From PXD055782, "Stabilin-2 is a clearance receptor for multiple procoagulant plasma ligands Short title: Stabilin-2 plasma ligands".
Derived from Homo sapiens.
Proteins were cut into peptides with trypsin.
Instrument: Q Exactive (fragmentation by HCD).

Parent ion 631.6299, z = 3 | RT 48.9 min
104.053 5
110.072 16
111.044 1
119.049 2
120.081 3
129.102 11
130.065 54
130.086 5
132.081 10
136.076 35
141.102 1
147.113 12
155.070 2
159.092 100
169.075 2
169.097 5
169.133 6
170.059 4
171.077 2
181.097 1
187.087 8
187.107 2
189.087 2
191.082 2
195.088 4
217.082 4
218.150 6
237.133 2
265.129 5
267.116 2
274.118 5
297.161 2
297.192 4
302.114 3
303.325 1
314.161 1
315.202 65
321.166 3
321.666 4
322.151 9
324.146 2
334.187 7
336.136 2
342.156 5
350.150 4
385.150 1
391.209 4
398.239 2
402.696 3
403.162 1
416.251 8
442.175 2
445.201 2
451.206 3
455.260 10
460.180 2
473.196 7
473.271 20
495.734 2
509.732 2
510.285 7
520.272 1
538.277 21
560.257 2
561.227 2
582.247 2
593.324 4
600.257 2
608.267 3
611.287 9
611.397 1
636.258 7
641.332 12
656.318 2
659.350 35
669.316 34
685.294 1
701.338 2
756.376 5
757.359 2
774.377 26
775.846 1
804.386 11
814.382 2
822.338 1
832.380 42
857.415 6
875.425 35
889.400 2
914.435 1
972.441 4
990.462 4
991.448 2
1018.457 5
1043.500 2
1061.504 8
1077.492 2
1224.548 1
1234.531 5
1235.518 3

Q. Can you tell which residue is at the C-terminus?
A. Lysine, written K.

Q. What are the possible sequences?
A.
1. PVHGFMYWTDWGTPAK (prob. 0.99)

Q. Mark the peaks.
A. 104.053: Imm-M | 110.072: Imm-H | 120.081: Imm-F | 129.102: y1-H2O | 130.086: y1-NH3 | 136.076: Imm-Y | 141.102: internal PA-CO | 147.113: y1 | 159.092: Imm-W | 169.097: internal PA | 169.133: a2 | 189.087: internal TD-CO | 195.088: internal HG | 217.082: internal TD | 218.150: y2 | 237.133: internal VH | 274.118: internal DW-CO | 297.192: y3-H2O | 302.114: internal DW | 315.202: y3 | 321.666: y6-NH3²⁺ | 334.187: b3 | 336.136: internal GFM | 342.156: internal HGF | 350.150: internal YW | 385.150: internal WTD-H2O | 391.209: b4 | 398.239: y4-H2O | 403.162: internal WTD | 416.251: y4 | 455.260: y5-H2O | 460.180: internal TDWG | 473.196: internal HGFM | 473.271: y5 | 509.732: b8²⁺ | 510.285: a5 | 538.277: b5 | 560.257: b9²⁺ | 659.350: y6 | 669.316: b6 | 774.377: y7 | 804.386: a7 | 832.380: b7 | 857.415: y8-H2O | 875.425: y8 | 990.462: a8 | 1018.457: b8 | 1043.500: y9-H2O | 1061.504: y9 | 1234.531: b10

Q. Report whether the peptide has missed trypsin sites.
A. Missed sites: 0.